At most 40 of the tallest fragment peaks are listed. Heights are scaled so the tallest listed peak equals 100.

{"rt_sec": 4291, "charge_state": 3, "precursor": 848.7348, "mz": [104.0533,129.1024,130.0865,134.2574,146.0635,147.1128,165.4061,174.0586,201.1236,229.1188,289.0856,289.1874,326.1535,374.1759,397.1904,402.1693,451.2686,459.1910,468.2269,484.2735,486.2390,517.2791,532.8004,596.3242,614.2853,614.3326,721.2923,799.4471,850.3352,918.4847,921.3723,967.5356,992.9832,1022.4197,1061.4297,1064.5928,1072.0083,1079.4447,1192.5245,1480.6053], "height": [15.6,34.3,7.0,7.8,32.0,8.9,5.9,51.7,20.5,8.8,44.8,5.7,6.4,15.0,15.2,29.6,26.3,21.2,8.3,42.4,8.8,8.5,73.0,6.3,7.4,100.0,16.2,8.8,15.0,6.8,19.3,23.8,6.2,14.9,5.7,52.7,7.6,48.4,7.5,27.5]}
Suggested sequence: [Acetyl]-MDLGTAESTRC[Carbamidomethyl]TDPPAGKPPMAAK (very high, 99%)
PTMs: acetylation on the N-terminus and carbamidomethylation on C11
Chemical formula: C105H174N30O37S3
Monoisotopic mass: 2543.1818 Da
Intensity explained: 80%
Neutral mass: 2543.183 Da
Marked peaks: imm. M 104.0533, y1-H2O 129.1024, y1-NH3 130.0865, a1 146.0635, y1 147.1128, b1 174.0586, y2-NH3 201.1236, internal-DL 229.1188, b2 289.0856, y3 289.1874, internal-PPM 326.1535, a3 374.1759, internal-PPMA 397.1904, b3 402.1693, internal-PPAGK 451.2686, b4 459.1910, internal-PPMAA 468.2269, y10++ 484.2735, y5 517.2791, y11++ 532.8004, y6 614.3326, y8 799.4471, y10 967.5356, y19++ 992.9832, y11 1064.5928, y21++ 1072.0083, b13 1480.6053

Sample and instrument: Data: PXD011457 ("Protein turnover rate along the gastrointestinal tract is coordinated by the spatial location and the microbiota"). The sample was sourced from Mus musculus. Sample details: fraction: SAX fraction pH 11. The protease used was trypsin. Tandem mass spectra were obtained by HCD.